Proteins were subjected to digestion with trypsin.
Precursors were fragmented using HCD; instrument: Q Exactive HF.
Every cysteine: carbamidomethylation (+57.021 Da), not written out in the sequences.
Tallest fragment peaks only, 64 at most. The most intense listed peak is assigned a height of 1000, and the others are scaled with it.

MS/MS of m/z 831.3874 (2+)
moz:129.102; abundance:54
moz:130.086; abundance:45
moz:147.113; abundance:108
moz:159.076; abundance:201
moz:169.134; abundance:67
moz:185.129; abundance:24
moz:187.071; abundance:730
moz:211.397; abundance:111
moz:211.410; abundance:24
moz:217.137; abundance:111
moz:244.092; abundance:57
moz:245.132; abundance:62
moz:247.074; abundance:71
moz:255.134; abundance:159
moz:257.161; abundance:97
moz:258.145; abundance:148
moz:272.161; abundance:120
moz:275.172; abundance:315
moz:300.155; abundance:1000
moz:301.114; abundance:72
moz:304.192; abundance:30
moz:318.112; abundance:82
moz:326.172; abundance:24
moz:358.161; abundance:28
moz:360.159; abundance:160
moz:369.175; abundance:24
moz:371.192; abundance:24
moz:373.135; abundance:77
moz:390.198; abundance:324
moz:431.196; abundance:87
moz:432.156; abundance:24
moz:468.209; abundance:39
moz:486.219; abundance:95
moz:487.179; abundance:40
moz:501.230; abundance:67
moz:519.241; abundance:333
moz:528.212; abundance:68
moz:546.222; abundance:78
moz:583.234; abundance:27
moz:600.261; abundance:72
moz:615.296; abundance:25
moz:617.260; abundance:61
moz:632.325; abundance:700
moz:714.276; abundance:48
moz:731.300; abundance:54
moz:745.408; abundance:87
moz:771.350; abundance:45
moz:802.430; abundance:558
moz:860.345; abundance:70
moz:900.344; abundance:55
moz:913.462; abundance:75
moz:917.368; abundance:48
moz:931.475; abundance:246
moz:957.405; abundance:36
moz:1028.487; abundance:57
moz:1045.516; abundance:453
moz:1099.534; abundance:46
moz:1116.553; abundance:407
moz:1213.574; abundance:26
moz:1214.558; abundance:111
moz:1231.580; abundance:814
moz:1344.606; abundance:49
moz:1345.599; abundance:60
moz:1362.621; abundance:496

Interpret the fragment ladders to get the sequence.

The precursor is at m/z 831.3874, its charge is 2+, and its neutral mass is 1660.760 Da.

y ions in order from the C-terminus, measured from water plus a proton (19.018):
y1 147.113: +128.095 = K
y2 275.172: +128.059 = Q
y3 390.198: +115.026 = D
y4 519.241: +129.043 = E
y5 632.325: +113.084 = L/I
y6 745.408: +113.083 = L/I
y7 802.430: +57.022 = G
y8 931.475: +129.045 = E
y9 1045.516: +114.041 = N
y10 1116.553: +71.037 = A
y11 1231.580: +115.027 = D
y12 1362.621: +131.041 = M
The gap from the last y ion to the whole peptide (MH+) is 299.15, which corresponds to a gap consistent with L/I + W

b series from the N-terminal end, starting value H+ (1.007):
b 187.071: +186.064 = a gap consistent with W, or A + D, or E + G
b 300.155: +113.084 = L/I
b 431.196: +131.041 = M
b 546.222: +115.026 = D
b 617.260: +71.038 = A
b 731.300: +114.040 = N
b 860.345: +129.045 = E
b 917.368: +57.023 = G

Reading, N- to C-terminus: [186.064 Da]LMDANEGLLEDQK (unresolved stretches are given as masses). L = Leu or Ile.

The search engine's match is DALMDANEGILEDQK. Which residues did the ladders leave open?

DA accounts for the 186.064 gap (calc. 186.064).
The peptide's calculated mass is 1660.761 Da.

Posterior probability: 99%
Annotation: 129.102 [y1-H2O], 130.086 [y1-NH3], 147.113 [y1], 159.076 [a2], 185.129 [int(AL)], 187.071 [b2], 217.137 [int(LM-CO)], 244.092 [int(NE)], 245.132 [int(LM)], 247.074 [int(MD)], 257.161 [y2-H2O], 258.145 [y2-NH3], 272.161 [a3], 275.172 [y2], 300.155 [b3], 301.114 [int(DAN)], 318.112 [int(MDA)], 358.161 [int(LED)], 360.159 [int(LMD)], 373.135 [int(EDQ)], 390.198 [y3], 431.196 [b4], 432.156 [int(MDAN)], 486.219 [int(LEDQ)], 501.230 [y4-H2O], 519.241 [y4], 528.212 [b5-H2O], 546.222 [b5], 615.296 [y5-NH3], 617.260 [b6], 632.325 [y5], 714.276 [b7-NH3], 731.300 [b7], 745.408 [y6], 802.430 [y7], 860.345 [b8], 900.344 [b9-NH3], 913.462 [y8-H2O], 917.368 [b9], 931.475 [y8], 1028.487 [y9-NH3], 1045.516 [y9], 1099.534 [y10-NH3], 1116.553 [y10], 1213.574 [y11-H2O], 1214.558 [y11-NH3], 1231.580 [y11], 1344.606 [y12-H2O], 1345.599 [y12-NH3], 1362.621 [y12]